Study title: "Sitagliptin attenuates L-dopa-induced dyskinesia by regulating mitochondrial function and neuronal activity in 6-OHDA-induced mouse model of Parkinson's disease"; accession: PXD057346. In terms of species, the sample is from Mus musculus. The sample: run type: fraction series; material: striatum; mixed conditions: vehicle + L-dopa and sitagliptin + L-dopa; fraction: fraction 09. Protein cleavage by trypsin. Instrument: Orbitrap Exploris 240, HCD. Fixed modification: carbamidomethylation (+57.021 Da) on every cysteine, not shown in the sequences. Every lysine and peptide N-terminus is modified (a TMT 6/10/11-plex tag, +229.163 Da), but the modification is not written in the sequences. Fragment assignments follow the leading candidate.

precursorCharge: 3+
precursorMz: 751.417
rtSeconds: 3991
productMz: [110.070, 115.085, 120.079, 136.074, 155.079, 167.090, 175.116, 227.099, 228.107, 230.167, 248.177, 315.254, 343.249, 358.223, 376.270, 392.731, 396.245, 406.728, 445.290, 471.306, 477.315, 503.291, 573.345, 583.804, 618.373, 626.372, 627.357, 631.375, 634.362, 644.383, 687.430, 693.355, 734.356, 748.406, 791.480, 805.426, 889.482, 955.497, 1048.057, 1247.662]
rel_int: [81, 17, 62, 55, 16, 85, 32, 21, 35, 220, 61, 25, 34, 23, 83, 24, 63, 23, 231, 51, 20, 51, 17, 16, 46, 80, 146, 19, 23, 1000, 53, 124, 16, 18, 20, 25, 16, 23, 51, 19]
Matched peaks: 376.270 = y1 | 477.315 = y2 | 791.480 = y5 | 396.245 = y5^2+ | 503.291 = y7^2+ | 955.497 = y15^2+ | 343.249 = b1 | 471.306 = b2 | 634.362 = b3 | 748.406 = b4 | 805.426 = b5 | 1247.662 = b9 | 889.482 = y6-NH3 | 315.254 = a1 | 136.074 = immonium Y | 230.167 = tag ion
Suggested sequence: IQYNGLTLDVDGRTTK
Confidence in the match: secure
Modified residues: only the fixed ones | Elemental formula: C93[13C]8H168N24[15N]2O31 | Source protein: Receptor-type tyrosine-protein phosphatase S (Ptprs, B0V2N1) | Position in protein: 1043-1058 | Species: Mus musculus | Stretches of unproven order: L6-D9, V10-D11, G12-T14